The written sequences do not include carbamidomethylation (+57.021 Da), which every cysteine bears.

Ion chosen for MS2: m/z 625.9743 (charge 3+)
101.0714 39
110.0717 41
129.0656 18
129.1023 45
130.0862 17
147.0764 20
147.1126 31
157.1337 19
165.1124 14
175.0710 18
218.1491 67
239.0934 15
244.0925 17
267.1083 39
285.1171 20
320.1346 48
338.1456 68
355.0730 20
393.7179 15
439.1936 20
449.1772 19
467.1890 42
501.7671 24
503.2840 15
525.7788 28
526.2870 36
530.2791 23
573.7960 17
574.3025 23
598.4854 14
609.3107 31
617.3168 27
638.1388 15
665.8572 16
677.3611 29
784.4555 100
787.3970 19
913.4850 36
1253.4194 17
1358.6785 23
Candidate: SSQGDALASGPVETGPM[+15.9949]KK
P(correct): 99%
Modified residues: oxidation on M17
Elemental formula: C77H130N22O30S
Precursor mass error: -1.8 ppm
Backbone bonds with an ion: 9 of 18
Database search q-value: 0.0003
Protein: Serine/threonine-protein kinase mTOR (Mtor, Q9JLN9)
Residues: 1239-1257
Species: Mus musculus
Precursor neutral mass: 1874.901 Da
Order taken from the database: G4-A6, P11-E13, T14-K18
Assigned peaks: 101.0714 is immonium Q, 129.1023 is y1-H2O, 130.0862 is y1-NH3, 147.0764 is a2, 147.1126 is y1, 175.0710 is b2, 244.0925 is GDA internal, 285.1171 is b3-H2O, 501.7671 is y9(2+), 530.2791 is y10(2+), 573.7960 is y11(2+), 574.3025 is y11(2+)+i, 609.3107 is y12(2+), 665.8572 is y13(2+), 677.3611 is y6, 787.3970 is y16(2+)

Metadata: Sample: Mus musculus. Recorded for this sample: strain: E14 mouse embryonic stem cells; material: cell lysate; genotype: stable expression of human PADI4; extract: cyclic peptide pull-down. Proteins were cut into peptides with trypsin. How were the spectra acquired? On Q Exactive, using HCD.